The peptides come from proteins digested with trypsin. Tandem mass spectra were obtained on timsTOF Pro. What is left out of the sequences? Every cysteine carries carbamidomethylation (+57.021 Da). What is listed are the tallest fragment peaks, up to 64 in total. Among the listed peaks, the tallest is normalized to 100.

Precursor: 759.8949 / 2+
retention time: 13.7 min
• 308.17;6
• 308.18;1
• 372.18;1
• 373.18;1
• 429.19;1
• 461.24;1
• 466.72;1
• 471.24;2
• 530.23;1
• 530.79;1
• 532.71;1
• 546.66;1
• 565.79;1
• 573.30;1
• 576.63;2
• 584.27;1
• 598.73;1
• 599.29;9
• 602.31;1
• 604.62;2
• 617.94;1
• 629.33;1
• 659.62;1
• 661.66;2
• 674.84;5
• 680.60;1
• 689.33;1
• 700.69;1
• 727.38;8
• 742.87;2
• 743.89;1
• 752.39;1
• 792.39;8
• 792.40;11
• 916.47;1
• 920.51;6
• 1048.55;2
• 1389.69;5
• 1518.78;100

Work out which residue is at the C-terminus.
Lysine, i.e. K.

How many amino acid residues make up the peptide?
13 residues.

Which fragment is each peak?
{"y4": 461.24, "y7": 792.40, "y8": 920.51, "y9": 1048.55, "y11++": 674.84, "b3": 308.17, "b4": 471.24, "b5": 599.29, "b6": 727.38, "b11++": 629.33, "y3-H2O": 372.18, "y3-NH3": 373.18, "precursor": 1518.78, "int(HYQ)": 429.19}

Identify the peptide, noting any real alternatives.
GLHYQKPPHAQDK [firm]

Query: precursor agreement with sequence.
Theoretical m/z 759.8942; mass error +0.9 ppm.

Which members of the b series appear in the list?
b3, b4, b5, b6 and b11.

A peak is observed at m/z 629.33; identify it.
The ion b11++ accounts for m/z 629.33: the first 11 residues (GLHYQKPPHAQ), charge 2+.